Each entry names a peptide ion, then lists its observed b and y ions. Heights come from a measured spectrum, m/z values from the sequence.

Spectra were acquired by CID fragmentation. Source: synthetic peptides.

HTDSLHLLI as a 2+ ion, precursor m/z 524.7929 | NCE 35
BEGIN PEAKS
  239.114 <20> [b2]
  245.186 <70> [y2]
  346.162 <440> [b6²⁺]
  358.270 <10> [y3]
  402.704 <999> [b7²⁺]
  459.246 <849> [b8²⁺]
  495.329 <20> [y4]
  554.257 <30> [b5]
  691.316 <110> [b6]
  695.445 <10> [y6]
  804.400 <100> [b7]
  810.472 <30> [y7]
  911.520 <30> [y8]
END PEAKS

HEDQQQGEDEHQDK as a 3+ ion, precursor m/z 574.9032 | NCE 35
BEGIN PEAKS
  262.140 <55> [y2]
  267.109 <139> [b2]
  319.630 <278> [b5²⁺]
  328.654 <166> [y5²⁺]
  382.136 <55> [b3]
  386.167 <111> [y6²⁺]
  390.198 <278> [y3]
  412.170 <555> [b7²⁺]
  450.688 <28> [y7²⁺]
  476.691 <444> [b8²⁺]
  479.199 <888> [y8²⁺]
  510.194 <583> [b4]
  527.257 <278> [y4]
  534.205 <999> [b9²⁺]
  543.228 <389> [y9²⁺]
  598.726 <583> [b10²⁺]
  607.258 <83> [y10²⁺]
  638.253 <222> [b5]
  656.300 <222> [y5]
  671.287 <638> [y11²⁺]
  728.800 <860> [y12²⁺]
  731.285 <833> [b12²⁺]
  766.311 <28> [b6]
  771.327 <333> [y6]
  788.798 <694> [b13²⁺]
  793.322 <416> [y13²⁺]
  823.333 <111> [b7]
  900.369 <83> [y7]
  952.375 <222> [b8]
  957.391 <555> [y8]
  1067.402 <278> [b9]
END PEAKS

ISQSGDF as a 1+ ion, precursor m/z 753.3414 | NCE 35
BEGIN PEAKS
  281.113 <30> [y2]
  329.182 <80> [b3]
  416.214 <150> [b4]
  425.167 <100> [y4]
  473.235 <130> [b5]
  553.225 <490> [y5]
  588.262 <999> [b6]
  640.257 <170> [y6]
END PEAKS

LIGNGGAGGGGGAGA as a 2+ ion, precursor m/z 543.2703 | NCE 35
BEGIN PEAKS
  218.114 <57> [y3]
  227.175 <75> [b2]
  275.135 <57> [y4]
  284.197 <94> [b3]
  332.156 <132> [y5]
  389.178 <189> [y6]
  398.240 <340> [b4]
  446.199 <302> [y7]
  455.261 <189> [b5]
  503.221 <735> [y8]
  512.283 <302> [b6]
  574.258 <151> [y9]
  583.320 <358> [b7]
  631.279 <151> [y10]
  640.341 <170> [b8]
  688.301 <358> [y11]
  697.363 <170> [b9]
  754.384 <434> [b10]
  802.344 <94> [y12]
  811.406 <132> [b11]
  859.365 <94> [y13]
  868.427 <245> [b12]
  939.464 <999> [b13]
  996.486 <132> [b14]
END PEAKS

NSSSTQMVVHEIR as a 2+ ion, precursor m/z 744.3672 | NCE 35
BEGIN PEAKS
  288.203 <290> [y2]
  289.114 <30> [b3]
  417.246 <240> [y3]
  442.245 <30> [y7²⁺]
  477.194 <20> [b5]
  506.274 <10> [y8²⁺]
  536.248 <10> [b10²⁺]
  554.305 <999> [y4]
  556.798 <90> [y9²⁺]
  600.314 <190> [y10²⁺]
  605.253 <40> [b6]
  643.830 <519> [y11²⁺]
  653.373 <919> [y5]
  657.311 <20> [b12²⁺]
  687.346 <270> [y12²⁺]
  736.293 <210> [b7]
  752.441 <480> [y6]
  835.361 <120> [b8]
  883.482 <589> [y7]
  934.430 <130> [b9]
  1011.540 <370> [y8]
  1071.489 <270> [b10]
  1112.588 <230> [y9]
  1199.620 <210> [y10]
  1200.531 <400> [b11]
  1286.652 <90> [y11]
  1313.615 <170> [b12]
END PEAKS

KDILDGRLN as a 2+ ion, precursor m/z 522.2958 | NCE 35
BEGIN PEAKS
  244.129 <230> [b2]
  357.213 <269> [b3]
  399.727 <115> [b7²⁺]
  456.269 <269> [b8²⁺]
  458.248 <307> [y8²⁺]
  459.267 <922> [y4]
  470.297 <269> [b4]
  574.294 <615> [y5]
  585.324 <461> [b5]
  642.346 <77> [b6]
  687.378 <615> [y6]
  798.447 <38> [b7]
  800.462 <577> [y7]
  915.489 <999> [y8]
END PEAKS